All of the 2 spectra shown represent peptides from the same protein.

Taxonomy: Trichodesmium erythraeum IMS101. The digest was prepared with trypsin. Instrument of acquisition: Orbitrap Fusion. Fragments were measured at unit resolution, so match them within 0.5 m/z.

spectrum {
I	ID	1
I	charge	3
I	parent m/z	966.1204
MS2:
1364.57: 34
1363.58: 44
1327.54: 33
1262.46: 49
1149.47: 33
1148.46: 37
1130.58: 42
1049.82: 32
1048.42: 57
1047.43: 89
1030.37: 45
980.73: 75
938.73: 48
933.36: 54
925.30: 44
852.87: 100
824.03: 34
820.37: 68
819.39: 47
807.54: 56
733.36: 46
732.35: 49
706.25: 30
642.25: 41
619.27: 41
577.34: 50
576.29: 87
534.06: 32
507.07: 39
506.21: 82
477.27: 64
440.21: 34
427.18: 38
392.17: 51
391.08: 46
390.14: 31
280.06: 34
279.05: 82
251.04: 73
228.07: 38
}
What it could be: {"DYINISDPDNITTATNTNNSGVVSAGSR": "near certain"}
Interpreted peaks: 1047.43: y11; 576.29: y6; 506.21: b4; 279.05: b2; 251.04: a2; 477.27: y5; 1048.42: y11 iso1; 933.36: y10; 392.17: b3; 1262.46: y13; 732.35: y8; 819.39: y9; 1363.58: y14; 925.30: b17^2+; 619.27: b5; 1148.46: y12; 1364.57: y14 iso1; 1149.47: y12 iso1; 390.14: y4; 706.25: b6

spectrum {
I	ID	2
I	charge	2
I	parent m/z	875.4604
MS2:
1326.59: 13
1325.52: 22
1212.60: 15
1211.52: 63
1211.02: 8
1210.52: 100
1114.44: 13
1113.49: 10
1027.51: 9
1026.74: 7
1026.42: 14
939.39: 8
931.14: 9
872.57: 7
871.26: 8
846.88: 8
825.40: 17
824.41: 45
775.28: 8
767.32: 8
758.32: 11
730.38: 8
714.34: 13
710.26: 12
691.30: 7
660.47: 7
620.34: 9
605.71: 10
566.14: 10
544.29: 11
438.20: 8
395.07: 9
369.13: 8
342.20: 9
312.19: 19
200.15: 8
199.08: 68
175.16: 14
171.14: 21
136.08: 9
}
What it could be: {"VVIIDPSSDGFGQIFR": "near certain"}
Interpreted peaks: 1210.52: y11; 199.08: b2; 824.41: y7; 1325.52: y12; 171.14: a2; 312.19: b3; 825.40: y7 iso1; 1026.42: y9; 175.16: y1; 1326.59: y12 iso1; 605.71: y11^2+; 1113.49: y10; 620.34: y5; 767.32: y6; 939.39: y8

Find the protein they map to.
Hemolysin-type calcium-binding region (Tery_3470, Q10YW4).